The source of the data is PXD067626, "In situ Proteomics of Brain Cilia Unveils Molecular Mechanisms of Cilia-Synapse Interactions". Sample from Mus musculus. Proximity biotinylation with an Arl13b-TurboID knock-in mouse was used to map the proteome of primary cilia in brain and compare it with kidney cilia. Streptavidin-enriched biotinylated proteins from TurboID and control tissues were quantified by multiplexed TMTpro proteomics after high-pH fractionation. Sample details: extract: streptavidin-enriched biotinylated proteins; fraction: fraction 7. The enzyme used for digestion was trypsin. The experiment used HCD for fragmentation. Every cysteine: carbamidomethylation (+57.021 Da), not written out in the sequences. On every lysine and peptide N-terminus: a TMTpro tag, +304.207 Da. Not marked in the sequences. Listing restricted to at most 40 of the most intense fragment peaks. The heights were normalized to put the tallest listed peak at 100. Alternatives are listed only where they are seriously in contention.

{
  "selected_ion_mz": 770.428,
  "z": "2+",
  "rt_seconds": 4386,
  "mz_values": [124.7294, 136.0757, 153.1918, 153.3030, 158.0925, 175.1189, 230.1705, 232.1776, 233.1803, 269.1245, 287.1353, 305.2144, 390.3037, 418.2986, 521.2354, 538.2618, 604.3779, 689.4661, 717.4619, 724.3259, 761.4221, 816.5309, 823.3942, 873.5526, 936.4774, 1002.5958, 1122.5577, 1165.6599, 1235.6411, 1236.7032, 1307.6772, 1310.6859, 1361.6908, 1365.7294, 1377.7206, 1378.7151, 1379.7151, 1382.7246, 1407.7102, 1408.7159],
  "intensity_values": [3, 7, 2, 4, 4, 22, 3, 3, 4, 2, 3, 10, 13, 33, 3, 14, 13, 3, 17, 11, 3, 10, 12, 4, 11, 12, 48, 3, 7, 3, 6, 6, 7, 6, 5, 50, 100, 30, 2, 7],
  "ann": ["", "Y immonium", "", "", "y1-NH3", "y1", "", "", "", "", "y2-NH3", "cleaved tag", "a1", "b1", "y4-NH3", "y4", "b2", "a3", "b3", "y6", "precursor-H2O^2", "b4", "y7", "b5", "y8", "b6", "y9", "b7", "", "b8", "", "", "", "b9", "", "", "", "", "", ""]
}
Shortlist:
* IWIVGEYAER (confident, 99%)
Modifications: only the fixed ones; Elemental formula: C66[13C]7H111N15[15N]2O19; Theoretical neutral mass: 1538.8418 Da; Residues whose order the peaks leave open: none